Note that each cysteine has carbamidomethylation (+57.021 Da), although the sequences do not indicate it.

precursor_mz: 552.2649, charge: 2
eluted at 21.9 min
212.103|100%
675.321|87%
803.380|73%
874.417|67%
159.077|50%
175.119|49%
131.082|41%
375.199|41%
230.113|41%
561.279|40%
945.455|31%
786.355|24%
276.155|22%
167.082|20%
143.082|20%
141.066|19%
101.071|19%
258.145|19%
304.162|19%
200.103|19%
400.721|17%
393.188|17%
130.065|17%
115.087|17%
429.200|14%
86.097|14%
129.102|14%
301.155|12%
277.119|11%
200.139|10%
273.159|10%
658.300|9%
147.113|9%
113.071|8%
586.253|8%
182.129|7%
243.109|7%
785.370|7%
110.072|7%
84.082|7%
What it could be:
1. ASAAQNWAER (prob. 0.99)
Molecular formula: C46H70N16O16
Explained intensity: 79%
Bond coverage: 8 of 9
Species: Frankia alni
Matched peaks: 101.071 imm(Q), 115.087 internal AA-CO, 131.082 a2, 141.066 b2-H2O, 143.082 internal AA, 159.077 b2, 175.119 y1, 200.103 internal AQ, 212.103 b3-H2O, 230.113 b3, 243.109 internal QN, 304.162 y2, 375.199 y3, 393.188 y6-H2O²⁺, 429.200 y7-NH3²⁺, 561.279 y4, 658.300 y5-NH3, 675.321 y5, 785.370 y6-H2O, 786.355 y6-NH3, 803.380 y6, 874.417 y7, 945.455 y8

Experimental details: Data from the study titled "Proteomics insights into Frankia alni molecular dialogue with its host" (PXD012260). Origin (species): Frankia alni ACN14a. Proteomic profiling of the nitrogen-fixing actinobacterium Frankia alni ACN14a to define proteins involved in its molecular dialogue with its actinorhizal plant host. Sample conditions: strain: ACN14a. Proteins were proteolysed with trypsin. Instrument for these spectra: Q Exactive.